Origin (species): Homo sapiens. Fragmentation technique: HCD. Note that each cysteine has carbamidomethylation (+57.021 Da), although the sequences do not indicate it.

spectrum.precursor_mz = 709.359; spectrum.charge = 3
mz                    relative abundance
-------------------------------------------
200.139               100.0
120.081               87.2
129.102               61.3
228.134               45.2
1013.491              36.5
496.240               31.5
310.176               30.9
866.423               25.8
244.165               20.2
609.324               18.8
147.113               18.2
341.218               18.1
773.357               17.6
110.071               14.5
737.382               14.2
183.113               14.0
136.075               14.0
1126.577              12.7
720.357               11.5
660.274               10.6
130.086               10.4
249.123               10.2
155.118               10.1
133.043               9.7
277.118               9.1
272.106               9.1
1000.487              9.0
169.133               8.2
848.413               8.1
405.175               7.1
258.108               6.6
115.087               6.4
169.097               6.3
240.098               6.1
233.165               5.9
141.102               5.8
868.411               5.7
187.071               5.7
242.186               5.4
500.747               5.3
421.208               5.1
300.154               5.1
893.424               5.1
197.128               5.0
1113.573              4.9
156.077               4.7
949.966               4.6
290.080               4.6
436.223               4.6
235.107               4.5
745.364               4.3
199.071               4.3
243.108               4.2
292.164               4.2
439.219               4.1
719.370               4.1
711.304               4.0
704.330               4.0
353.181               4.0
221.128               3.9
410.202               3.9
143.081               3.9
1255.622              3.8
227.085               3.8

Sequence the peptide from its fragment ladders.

With a charge of 3+, the precursor at m/z 709.359 amounts to 2125.055 Da as a neutral molecule.

The y-ion series, read from the C-terminus, with a start of 19.018 (water plus a proton):
y1 147.113: +128.095 = K
y2 310.176: +163.063 = Y
y3 439.219: +129.043 = E
y4 496.240: +57.021 = G
y5 609.324: +113.084 = L/I
y6 737.382: +128.058 = Q
y7 866.423: +129.041 = E
y8 1013.491: +147.068 = F
y9 1126.577: +113.086 = L/I
y10 1255.622: +129.045 = E
How far from the last y ion to MH+? 870.44 = an unread stretch

b series, read from the N-terminus, beginning at a proton (1.007):
b2 228.134: +227.127 = possibly A + R, or L/I + N, or Q + V (order not shown)
b3 341.218: +113.084 = L/I
b? 1000.487: +659.269 = an unread stretch
b? 1113.573: +113.086 = L/I

The complement of y 1255.622 lies 530.23 from b 341.218: an unread stretch

Together the steps give <227.127>L<530.23>ELFEQLGEYK, with each open stretch written as its mass. Read L as L or I.

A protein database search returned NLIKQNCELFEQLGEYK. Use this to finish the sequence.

227.127 = NL (calculated 227.127)
530.23 = KQNC[Carbamidomethyl] (calculated 530.227)
Peptide mass: 2125.051 Da (calculated).

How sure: very high
Peaks accounted for:
120.081 → imm F
129.102 → y1-H2O
130.086 → y1-NH3
133.043 → imm C(cam)
136.075 → imm Y
147.113 → y1
187.071 → internal-GE
200.139 → a2
228.134 → b2
240.098 → internal-EQ-H2O
242.186 → internal-IK
243.108 → internal-QN
249.123 → internal-FE-CO
258.108 → internal-EQ
277.118 → internal-FE
290.080 → internal-CE
292.164 → y2-H2O
300.154 → internal-LGE
310.176 → y2
341.218 → b3
405.175 → internal-FEQ
421.208 → y3-H2O
436.223 → b7++
439.219 → y3
496.240 → y4
500.747 → b8++
609.324 → y5
719.370 → y6-H2O
720.357 → y6-NH3
737.382 → y6
848.413 → y7-H2O
866.423 → y7
893.424 → y14++
949.966 → y15++
1000.487 → b8
1013.491 → y8
1113.573 → b9
1126.577 → y9
1255.622 → y10